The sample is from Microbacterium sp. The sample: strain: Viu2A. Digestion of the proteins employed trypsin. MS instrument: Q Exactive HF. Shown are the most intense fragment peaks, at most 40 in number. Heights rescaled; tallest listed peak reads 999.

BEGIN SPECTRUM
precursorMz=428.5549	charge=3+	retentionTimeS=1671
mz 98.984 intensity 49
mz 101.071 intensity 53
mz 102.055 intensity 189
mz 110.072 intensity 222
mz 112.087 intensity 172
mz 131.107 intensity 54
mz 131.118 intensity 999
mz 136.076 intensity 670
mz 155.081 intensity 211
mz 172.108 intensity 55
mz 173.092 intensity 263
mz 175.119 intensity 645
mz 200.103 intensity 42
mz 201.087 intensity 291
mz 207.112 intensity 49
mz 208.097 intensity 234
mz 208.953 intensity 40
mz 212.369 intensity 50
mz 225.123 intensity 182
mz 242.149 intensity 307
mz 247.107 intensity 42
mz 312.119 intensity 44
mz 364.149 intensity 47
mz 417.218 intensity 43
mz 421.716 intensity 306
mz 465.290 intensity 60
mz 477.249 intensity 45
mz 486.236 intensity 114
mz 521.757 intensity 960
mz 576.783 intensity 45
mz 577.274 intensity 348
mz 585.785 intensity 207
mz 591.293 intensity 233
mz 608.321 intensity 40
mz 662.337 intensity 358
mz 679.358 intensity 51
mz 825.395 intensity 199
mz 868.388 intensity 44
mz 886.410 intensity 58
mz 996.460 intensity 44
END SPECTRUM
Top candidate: LQAEYANYRR
Posterior probability: 99%
Other candidates: -
PTMs: none; Calculated monoisotopic mass: 1282.6418 Da; Share of listed intensity explained: 72%; Backbone bonds with an ion: 7 of 9
Peak annotations: {"imm Q": 101.071, "imm E": 102.055, "imm R-NH3": 112.087, "imm Y": 136.076, "internal QA-CO": 172.108, "internal AE-CO": 173.092, "y1": 175.119, "internal QA": 200.103, "internal AE": 201.087, "b2-NH3": 225.123, "b2": 242.149, "internal AEY": 364.149, "y6²⁺": 421.716, "y7²⁺": 486.236, "y8²⁺": 521.757, "y9-H2O²⁺": 576.783, "y9-NH3²⁺": 577.274, "y9²⁺": 585.785, "y4-NH3": 591.293, "y4": 608.321, "y5-NH3": 662.337, "y5": 679.358, "y6-NH3": 825.395}